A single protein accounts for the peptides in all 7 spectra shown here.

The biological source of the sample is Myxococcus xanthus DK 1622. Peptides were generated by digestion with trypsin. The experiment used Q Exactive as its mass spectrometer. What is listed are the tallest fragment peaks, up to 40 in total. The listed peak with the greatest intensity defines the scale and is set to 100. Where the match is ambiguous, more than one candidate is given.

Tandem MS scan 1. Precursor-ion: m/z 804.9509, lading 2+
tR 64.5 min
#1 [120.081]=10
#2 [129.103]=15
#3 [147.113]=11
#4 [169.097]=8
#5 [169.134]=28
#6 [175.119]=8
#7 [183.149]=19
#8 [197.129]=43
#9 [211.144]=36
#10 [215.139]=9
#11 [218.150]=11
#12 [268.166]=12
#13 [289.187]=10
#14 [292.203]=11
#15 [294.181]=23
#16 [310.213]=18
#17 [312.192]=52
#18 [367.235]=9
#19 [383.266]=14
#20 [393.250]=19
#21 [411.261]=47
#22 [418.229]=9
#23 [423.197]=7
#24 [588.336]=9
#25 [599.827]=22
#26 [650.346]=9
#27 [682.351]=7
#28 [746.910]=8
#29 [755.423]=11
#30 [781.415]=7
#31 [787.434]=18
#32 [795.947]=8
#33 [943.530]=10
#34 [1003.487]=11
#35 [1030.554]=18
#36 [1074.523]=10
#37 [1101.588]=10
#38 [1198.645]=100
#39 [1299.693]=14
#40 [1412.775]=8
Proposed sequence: VPLTPASGVAQAVEAAK (99%)
Matched peaks:
#1 [120.081]=10 [?]
#2 [129.103]=15 [y1-H2O]
#3 [147.113]=11 [y1]
#4 [169.097]=8 [int(PA)]
#5 [169.134]=28 [a2]
#6 [175.119]=8 [?]
#7 [183.149]=19 [int(PL-CO)]
#8 [197.129]=43 [b2]
#9 [211.144]=36 [int(PL)]
#10 [215.139]=9 [int(LT)]
#11 [218.150]=11 [y2]
#12 [268.166]=12 [?]
#13 [289.187]=10 [y3]
#14 [292.203]=11 [b3-H2O]
#15 [294.181]=23 [int(PLT-H2O)]
#16 [310.213]=18 [b3]
#17 [312.192]=52 [int(PLT)]
#18 [367.235]=9 [?]
#19 [383.266]=14 [a4]
#20 [393.250]=19 [b4-H2O]
#21 [411.261]=47 [b4]
#22 [418.229]=9 [y4]
#23 [423.197]=7 [?]
#24 [588.336]=9 [y6]
#25 [599.827]=22 [y13^2+]
#26 [650.346]=9 [y14^2+]
#27 [682.351]=7 [?]
#28 [746.910]=8 [y16-NH3^2+]
#29 [755.423]=11 [y16^2+]
#30 [781.415]=7 [?]
#31 [787.434]=18 [y8]
#32 [795.947]=8 [prec-H2O^2+]
#33 [943.530]=10 [y10]
#34 [1003.487]=11 [?]
#35 [1030.554]=18 [y11]
#36 [1074.523]=10 [?]
#37 [1101.588]=10 [y12]
#38 [1198.645]=100 [y13]
#39 [1299.693]=14 [y14]
#40 [1412.775]=8 [y15]

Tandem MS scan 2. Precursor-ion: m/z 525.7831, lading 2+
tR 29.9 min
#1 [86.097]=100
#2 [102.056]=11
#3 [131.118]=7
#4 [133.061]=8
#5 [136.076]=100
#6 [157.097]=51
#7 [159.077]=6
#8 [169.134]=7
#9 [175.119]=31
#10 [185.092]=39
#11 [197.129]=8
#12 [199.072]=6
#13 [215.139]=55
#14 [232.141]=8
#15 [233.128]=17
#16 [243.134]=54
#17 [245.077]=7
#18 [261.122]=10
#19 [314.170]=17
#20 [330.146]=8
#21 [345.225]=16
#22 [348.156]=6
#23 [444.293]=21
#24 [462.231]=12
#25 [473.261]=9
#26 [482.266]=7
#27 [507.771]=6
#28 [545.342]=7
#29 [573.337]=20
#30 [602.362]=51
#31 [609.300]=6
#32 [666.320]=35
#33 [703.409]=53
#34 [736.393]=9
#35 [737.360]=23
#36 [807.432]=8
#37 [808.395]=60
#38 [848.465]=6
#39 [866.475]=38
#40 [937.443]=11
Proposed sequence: SPYTGTVIGR (99%)
Matched peaks:
#1 [86.097]=100 [imm. L/I]
#2 [102.056]=11 [?]
#3 [131.118]=7 [?]
#4 [133.061]=8 [?]
#5 [136.076]=100 [imm. Y]
#6 [157.097]=51 [a2]
#7 [159.077]=6 [int(TG)]
#8 [169.134]=7 [?]
#9 [175.119]=31 [y1]
#10 [185.092]=39 [b2]
#11 [197.129]=8 [?]
#12 [199.072]=6 [?]
#13 [215.139]=55 [?]
#14 [232.141]=8 [y2]
#15 [233.128]=17 [int(PY-CO)]
#16 [243.134]=54 [?]
#17 [245.077]=7 [?]
#18 [261.122]=10 [int(PY)]
#19 [314.170]=17 [?]
#20 [330.146]=8 [b3-H2O]
#21 [345.225]=16 [y3]
#22 [348.156]=6 [b3]
#23 [444.293]=21 [y4]
#24 [462.231]=12 [?]
#25 [473.261]=9 [y9-H2O^2+]
#26 [482.266]=7 [y9^2+]
#27 [507.771]=6 [?]
#28 [545.342]=7 [y5]
#29 [573.337]=20 [?]
#30 [602.362]=51 [y6]
#31 [609.300]=6 [?]
#32 [666.320]=35 [?]
#33 [703.409]=53 [y7]
#34 [736.393]=9 [?]
#35 [737.360]=23 [?]
#36 [807.432]=8 [?]
#37 [808.395]=60 [?]
#38 [848.465]=6 [y8-H2O]
#39 [866.475]=38 [y8]
#40 [937.443]=11 [?]
Probable second peptide in the scan: LEAAGFSAER (2+, m/z 525.76): b2 (243.134); b3 (314.170); y4 (462.231); y5 (609.300); y6 (666.320); y7 (737.360); y8 (808.395); y9 (937.443)

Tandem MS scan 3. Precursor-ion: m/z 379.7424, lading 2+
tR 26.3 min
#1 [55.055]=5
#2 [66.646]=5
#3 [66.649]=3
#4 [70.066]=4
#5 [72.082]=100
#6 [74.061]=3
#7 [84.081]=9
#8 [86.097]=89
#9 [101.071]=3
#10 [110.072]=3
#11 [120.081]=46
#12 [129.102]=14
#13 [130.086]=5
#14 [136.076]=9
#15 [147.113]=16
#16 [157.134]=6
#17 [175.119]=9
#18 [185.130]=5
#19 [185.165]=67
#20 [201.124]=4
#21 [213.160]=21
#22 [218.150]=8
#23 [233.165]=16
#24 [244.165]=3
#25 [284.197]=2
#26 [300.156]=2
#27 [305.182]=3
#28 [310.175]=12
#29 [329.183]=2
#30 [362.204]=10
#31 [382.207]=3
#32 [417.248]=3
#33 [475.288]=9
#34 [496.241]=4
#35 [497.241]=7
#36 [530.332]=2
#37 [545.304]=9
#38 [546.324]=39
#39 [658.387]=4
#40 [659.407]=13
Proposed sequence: VLALGSAK (99%)
Matched peaks:
#1 [55.055]=5 [?]
#2 [66.646]=5 [?]
#3 [66.649]=3 [?]
#4 [70.066]=4 [?]
#5 [72.082]=100 [imm. V]
#6 [74.061]=3 [?]
#7 [84.081]=9 [imm. K-NH3]
#8 [86.097]=89 [imm. L/I]
#9 [101.071]=3 [?]
#10 [110.072]=3 [?]
#11 [120.081]=46 [?]
#12 [129.102]=14 [y1-H2O]
#13 [130.086]=5 [y1-NH3]
#14 [136.076]=9 [?]
#15 [147.113]=16 [y1]
#16 [157.134]=6 [int(LA-CO)]
#17 [175.119]=9 [?]
#18 [185.130]=5 [int(LA)]
#19 [185.165]=67 [a2]
#20 [201.124]=4 [y2-NH3]
#21 [213.160]=21 [b2]
#22 [218.150]=8 [y2]
#23 [233.165]=16 [?]
#24 [244.165]=3 [?]
#25 [284.197]=2 [b3]
#26 [300.156]=2 [?]
#27 [305.182]=3 [y3]
#28 [310.175]=12 [?]
#29 [329.183]=2 [int(ALGS)]
#30 [362.204]=10 [y4]
#31 [382.207]=3 [?]
#32 [417.248]=3 [?]
#33 [475.288]=9 [y5]
#34 [496.241]=4 [?]
#35 [497.241]=7 [?]
#36 [530.332]=2 [?]
#37 [545.304]=9 [?]
#38 [546.324]=39 [y6]
#39 [658.387]=4 [?]
#40 [659.407]=13 [y7]

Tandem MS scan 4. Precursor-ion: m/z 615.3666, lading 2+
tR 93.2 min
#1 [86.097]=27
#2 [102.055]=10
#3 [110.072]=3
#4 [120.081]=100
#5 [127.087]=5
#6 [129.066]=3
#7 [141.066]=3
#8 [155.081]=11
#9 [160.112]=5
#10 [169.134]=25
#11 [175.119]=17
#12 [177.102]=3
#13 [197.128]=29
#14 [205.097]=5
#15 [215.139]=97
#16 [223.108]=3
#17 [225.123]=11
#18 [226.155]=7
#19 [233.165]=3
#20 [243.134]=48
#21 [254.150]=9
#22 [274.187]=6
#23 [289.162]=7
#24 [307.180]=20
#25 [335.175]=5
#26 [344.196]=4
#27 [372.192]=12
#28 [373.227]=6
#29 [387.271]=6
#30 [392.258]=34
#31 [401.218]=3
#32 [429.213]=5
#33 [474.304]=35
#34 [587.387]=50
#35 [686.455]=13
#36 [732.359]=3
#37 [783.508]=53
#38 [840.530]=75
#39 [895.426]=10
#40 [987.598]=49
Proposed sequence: ELFGPVLSIVR (99%)
Matched peaks:
#1 [86.097]=27 [imm. L/I]
#2 [102.055]=10 [a1]
#3 [110.072]=3 [?]
#4 [120.081]=100 [imm. F]
#5 [127.087]=5 [int(GP-CO)]
#6 [129.066]=3 [?]
#7 [141.066]=3 [?]
#8 [155.081]=11 [int(GP)]
#9 [160.112]=5 [?]
#10 [169.134]=25 [int(PV-CO)]
#11 [175.119]=17 [y1]
#12 [177.102]=3 [int(FG-CO)]
#13 [197.128]=29 [int(PV)]
#14 [205.097]=5 [int(FG)]
#15 [215.139]=97 [a2]
#16 [223.108]=3 [?]
#17 [225.123]=11 [b2-H2O]
#18 [226.155]=7 [?]
#19 [233.165]=3 [?]
#20 [243.134]=48 [b2]
#21 [254.150]=9 [int(GPV)]
#22 [274.187]=6 [y2]
#23 [289.162]=7 [?]
#24 [307.180]=20 [?]
#25 [335.175]=5 [?]
#26 [344.196]=4 [?]
#27 [372.192]=12 [b3-H2O]
#28 [373.227]=6 [?]
#29 [387.271]=6 [y3]
#30 [392.258]=34 [y7^2+]
#31 [401.218]=3 [int(FGPV)]
#32 [429.213]=5 [b4-H2O]
#33 [474.304]=35 [y4]
#34 [587.387]=50 [y5]
#35 [686.455]=13 [y6]
#36 [732.359]=3 [?]
#37 [783.508]=53 [y7]
#38 [840.530]=75 [y8]
#39 [895.426]=10 [?]
#40 [987.598]=49 [y9]

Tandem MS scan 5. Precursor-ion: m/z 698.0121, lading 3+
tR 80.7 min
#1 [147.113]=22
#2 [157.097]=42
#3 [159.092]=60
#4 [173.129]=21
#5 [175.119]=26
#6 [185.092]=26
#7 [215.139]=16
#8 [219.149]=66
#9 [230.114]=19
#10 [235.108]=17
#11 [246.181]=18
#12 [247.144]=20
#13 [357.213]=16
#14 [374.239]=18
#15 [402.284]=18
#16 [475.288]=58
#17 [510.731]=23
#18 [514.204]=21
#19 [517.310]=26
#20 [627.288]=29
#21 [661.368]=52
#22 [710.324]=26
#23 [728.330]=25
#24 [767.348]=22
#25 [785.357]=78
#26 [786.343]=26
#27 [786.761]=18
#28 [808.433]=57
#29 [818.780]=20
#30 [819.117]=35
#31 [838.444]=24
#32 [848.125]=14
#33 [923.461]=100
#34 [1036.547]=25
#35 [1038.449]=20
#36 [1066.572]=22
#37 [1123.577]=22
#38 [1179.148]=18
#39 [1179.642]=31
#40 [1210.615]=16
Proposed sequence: FGHGDITGPSSLDFWTQVK (99%)
Matched peaks:
#1 [147.113]=22 [y1]
#2 [157.097]=42 [int(PS-CO)]
#3 [159.092]=60 [imm. W]
#4 [173.129]=21 [?]
#5 [175.119]=26 [?]
#6 [185.092]=26 [int(PS)]
#7 [215.139]=16 [int(IT)]
#8 [219.149]=66 [?]
#9 [230.114]=19 [int(TQ)]
#10 [235.108]=17 [?]
#11 [246.181]=18 [y2]
#12 [247.144]=20 [?]
#13 [357.213]=16 [y3-NH3]
#14 [374.239]=18 [y3]
#15 [402.284]=18 [?]
#16 [475.288]=58 [y4]
#17 [510.731]=23 [?]
#18 [514.204]=21 [b5]
#19 [517.310]=26 [?]
#20 [627.288]=29 [b6]
#21 [661.368]=52 [y5]
#22 [710.324]=26 [b7-H2O]
#23 [728.330]=25 [b7]
#24 [767.348]=22 [b8-H2O]
#25 [785.357]=78 [b8]
#26 [786.343]=26 [?]
#27 [786.761]=18 [?]
#28 [808.433]=57 [y6]
#29 [818.780]=20 [?]
#30 [819.117]=35 [?]
#31 [838.444]=24 [?]
#32 [848.125]=14 [?]
#33 [923.461]=100 [y7]
#34 [1036.547]=25 [y8]
#35 [1038.449]=20 [?]
#36 [1066.572]=22 [?]
#37 [1123.577]=22 [y9]
#38 [1179.148]=18 [?]
#39 [1179.642]=31 [?]
#40 [1210.615]=16 [y10]

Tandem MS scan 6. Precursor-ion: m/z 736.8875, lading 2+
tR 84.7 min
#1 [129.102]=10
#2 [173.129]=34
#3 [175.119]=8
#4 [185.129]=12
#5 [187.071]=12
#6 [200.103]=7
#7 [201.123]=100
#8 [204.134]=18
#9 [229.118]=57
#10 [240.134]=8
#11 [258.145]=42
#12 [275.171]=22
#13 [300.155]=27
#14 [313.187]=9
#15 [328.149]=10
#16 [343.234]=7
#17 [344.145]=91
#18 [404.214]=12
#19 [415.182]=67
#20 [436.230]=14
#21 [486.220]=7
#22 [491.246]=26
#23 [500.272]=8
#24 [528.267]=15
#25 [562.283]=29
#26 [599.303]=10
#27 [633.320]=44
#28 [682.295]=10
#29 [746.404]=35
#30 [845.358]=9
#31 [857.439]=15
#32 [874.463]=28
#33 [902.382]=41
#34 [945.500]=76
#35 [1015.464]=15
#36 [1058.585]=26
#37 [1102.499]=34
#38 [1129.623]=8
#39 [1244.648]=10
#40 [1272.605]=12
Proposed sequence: DLDALAQLAASEAGK (90%)
Matched peaks:
#1 [129.102]=10 [y1-H2O]
#2 [173.129]=34 [?]
#3 [175.119]=8 [?]
#4 [185.129]=12 [int(AL)]
#5 [187.071]=12 [int(DA)]
#6 [200.103]=7 [int(AQ)]
#7 [201.123]=100 [a2]
#8 [204.134]=18 [y2]
#9 [229.118]=57 [b2]
#10 [240.134]=8 [?]
#11 [258.145]=42 [y3-NH3]
#12 [275.171]=22 [y3]
#13 [300.155]=27 [int(LDA)]
#14 [313.187]=9 [int(LAQ)]
#15 [328.149]=10 [?]
#16 [343.234]=7 [?]
#17 [344.145]=91 [b3]
#18 [404.214]=12 [y4]
#19 [415.182]=67 [b4]
#20 [436.230]=14 [?]
#21 [486.220]=7 [?]
#22 [491.246]=26 [y5]
#23 [500.272]=8 [a5]
#24 [528.267]=15 [b5]
#25 [562.283]=29 [y6]
#26 [599.303]=10 [b6]
#27 [633.320]=44 [y7]
#28 [682.295]=10 [?]
#29 [746.404]=35 [y8]
#30 [845.358]=9 [?]
#31 [857.439]=15 [y9-NH3]
#32 [874.463]=28 [y9]
#33 [902.382]=41 [?]
#34 [945.500]=76 [y10]
#35 [1015.464]=15 [?]
#36 [1058.585]=26 [y11]
#37 [1102.499]=34 [?]
#38 [1129.623]=8 [y12]
#39 [1244.648]=10 [y13]
#40 [1272.605]=12 [?]
Probable second peptide in the scan: SLGLSLGYMDFNR (2+, m/z 736.86): y1 (175.119); y3 (436.230); y5 (682.295); y6 (845.358); y7 (902.382); y8 (1015.464); y9 (1102.499); y11 (1272.605)

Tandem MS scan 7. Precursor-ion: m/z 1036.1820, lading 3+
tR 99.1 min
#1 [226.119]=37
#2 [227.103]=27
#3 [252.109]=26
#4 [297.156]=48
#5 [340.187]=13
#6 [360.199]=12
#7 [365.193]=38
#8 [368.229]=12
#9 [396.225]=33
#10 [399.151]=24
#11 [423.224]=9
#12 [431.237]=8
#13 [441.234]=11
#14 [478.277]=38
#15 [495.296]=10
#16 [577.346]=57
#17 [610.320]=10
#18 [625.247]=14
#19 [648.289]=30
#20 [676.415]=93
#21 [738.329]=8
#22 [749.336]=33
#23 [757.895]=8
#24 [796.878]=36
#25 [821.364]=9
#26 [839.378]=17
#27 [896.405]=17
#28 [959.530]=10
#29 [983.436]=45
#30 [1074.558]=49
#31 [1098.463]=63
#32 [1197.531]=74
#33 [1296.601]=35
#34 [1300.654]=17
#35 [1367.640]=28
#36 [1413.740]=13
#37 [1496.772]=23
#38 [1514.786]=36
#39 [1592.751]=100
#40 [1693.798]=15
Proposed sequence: NHLIVVPDADPELTPQAVVDSFTGC[+57.0215]AGQR (99%)
Matched peaks:
#1 [226.119]=37 [int(PQ)]
#2 [227.103]=27 [int(PE)]
#3 [252.109]=26 [b2]
#4 [297.156]=48 [int(PQA)]
#5 [340.187]=13 [int(PEL)]
#6 [360.199]=12 [y3]
#7 [365.193]=38 [b3]
#8 [368.229]=12 [?]
#9 [396.225]=33 [int(PQAV)]
#10 [399.151]=24 [int(PDAD)]
#11 [423.224]=9 [?]
#12 [431.237]=8 [y4]
#13 [441.234]=11 [int(PELT)]
#14 [478.277]=38 [b4]
#15 [495.296]=10 [int(PQAVV)]
#16 [577.346]=57 [b5]
#17 [610.320]=10 [int(PQAVVD)]
#18 [625.247]=14 [int(PDADPE)]
#19 [648.289]=30 [y6]
#20 [676.415]=93 [b6]
#21 [738.329]=8 [?]
#22 [749.336]=33 [y7]
#23 [757.895]=8 [b14^2+]
#24 [796.878]=36 [y15^2+]
#25 [821.364]=9 [?]
#26 [839.378]=17 [?]
#27 [896.405]=17 [y8]
#28 [959.530]=10 [b9]
#29 [983.436]=45 [y9]
#30 [1074.558]=49 [b10]
#31 [1098.463]=63 [y10]
#32 [1197.531]=74 [y11]
#33 [1296.601]=35 [y12]
#34 [1300.654]=17 [b12]
#35 [1367.640]=28 [y13]
#36 [1413.740]=13 [b13]
#37 [1496.772]=23 [?]
#38 [1514.786]=36 [b14]
#39 [1592.751]=100 [y15]
#40 [1693.798]=15 [y16]

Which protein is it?
Methylmalonate-semialdehyde dehydrogenase (mmsA, Q1DG19).

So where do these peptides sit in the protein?
SPYTGTVIGR (34-43), VPLTPASGVAQAVEAAK (44-60), DLDALAQLAASEAGK (88-102), VLALGSAK (252-259), NHLIVVPDADPELTPQAVVDSFTGCAGQR (260-288), ELFGPVLSIVR (385-395), FGHGDITGPSSLDFWTQVK (460-478).

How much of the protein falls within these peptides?
Residues covered: 109; residues in the protein: 494; coverage: 22%.